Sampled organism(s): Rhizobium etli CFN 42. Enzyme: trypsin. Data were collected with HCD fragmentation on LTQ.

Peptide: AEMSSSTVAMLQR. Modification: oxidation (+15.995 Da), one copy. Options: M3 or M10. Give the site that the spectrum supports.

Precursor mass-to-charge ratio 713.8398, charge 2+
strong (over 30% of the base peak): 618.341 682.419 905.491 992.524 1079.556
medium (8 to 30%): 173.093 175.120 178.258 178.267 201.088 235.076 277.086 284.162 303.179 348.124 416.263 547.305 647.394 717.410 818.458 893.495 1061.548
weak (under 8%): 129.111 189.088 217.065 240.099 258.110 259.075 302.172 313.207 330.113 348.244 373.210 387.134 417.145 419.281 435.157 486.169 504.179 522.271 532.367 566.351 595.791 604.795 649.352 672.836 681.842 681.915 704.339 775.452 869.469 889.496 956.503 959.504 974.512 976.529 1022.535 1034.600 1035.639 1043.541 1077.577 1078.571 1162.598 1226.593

With the modification at M3, the peptide reads AEM[+15.9949]SSSTVAMLQR. y8 at 905.491, y9 at 992.524 and y10 at 1079.556 will fit M3 but will not fit M10.

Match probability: 99%
Peak identities: y10 (1079.556), y8 (905.491), y9 (992.524), y5 (618.341), y7 (818.458), y6 (717.410), y1 (175.120), y4 (547.305), y3 (416.263), b3 (348.124), internal-M[+15.9949]S (235.076), y2 (303.179), b2 (201.088), internal-EM[+15.9949] (277.086), y10-18 (1061.548), a2 (173.093), b3-18 (330.113), y11 (1226.593), y11-64 (1162.598), internal-M[+15.9949]S-18 (217.065), b5-18 (504.179), b4-18 (417.145), internal-ST (189.088), b4 (435.157), y9-18 (974.512), internal-EM[+15.9949]-18 (259.075), y11-18^2 (604.795), parent-64^2 (681.842)